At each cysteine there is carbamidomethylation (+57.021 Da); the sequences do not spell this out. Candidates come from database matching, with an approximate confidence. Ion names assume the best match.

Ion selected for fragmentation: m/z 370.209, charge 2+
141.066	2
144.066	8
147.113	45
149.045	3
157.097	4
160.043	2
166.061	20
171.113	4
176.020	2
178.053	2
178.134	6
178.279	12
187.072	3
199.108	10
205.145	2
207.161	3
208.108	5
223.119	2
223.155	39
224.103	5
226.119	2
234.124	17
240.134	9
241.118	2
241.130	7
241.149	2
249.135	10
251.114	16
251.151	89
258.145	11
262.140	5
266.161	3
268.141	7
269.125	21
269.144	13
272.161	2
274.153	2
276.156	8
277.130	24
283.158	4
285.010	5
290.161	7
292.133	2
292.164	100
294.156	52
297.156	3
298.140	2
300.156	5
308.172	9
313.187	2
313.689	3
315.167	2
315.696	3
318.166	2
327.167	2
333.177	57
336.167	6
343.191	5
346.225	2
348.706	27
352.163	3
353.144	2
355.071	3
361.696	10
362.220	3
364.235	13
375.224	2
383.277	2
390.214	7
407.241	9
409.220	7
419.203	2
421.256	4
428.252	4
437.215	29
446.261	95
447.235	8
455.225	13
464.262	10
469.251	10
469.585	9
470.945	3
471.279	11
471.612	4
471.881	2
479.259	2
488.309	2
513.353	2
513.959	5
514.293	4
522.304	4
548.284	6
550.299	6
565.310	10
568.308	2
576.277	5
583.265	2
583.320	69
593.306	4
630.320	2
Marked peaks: 147.113 y1 +K | 262.140 y2 +D | 333.177 y3 +A | 446.261 y4 +L | 583.320 y5 +H | 292.164 y5^2 | 157.097 b2 +VG | 294.156 b3 +H | 407.241 b4 +L | 593.306 b6 +AD | 297.156 b6^2 | 315.167 y3-H2O | 428.252 y4-H2O | 565.310 y5-H2O | 283.158 y5-H2O^2 | 266.161 a3 | 361.696 precursor-NH3^2 | 187.072 AD internal | 223.155 HL-CO internal | 251.151 HL internal | 300.156 LAD internal | 308.172 GHL internal | 437.215 HLAD internal
Sequence: VGHLADK [0.90]
Modifications: none; Cleavages seen: 5 of 6; Observed mass: 738.403 Da

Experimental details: The study's record names Homo sapiens and Mus musculus. Sample conditions: genotype: JMJD5 wild type. The digest was prepared with trypsin. Mass spectrometer Orbitrap Fusion Lumos, fragmentation HCD.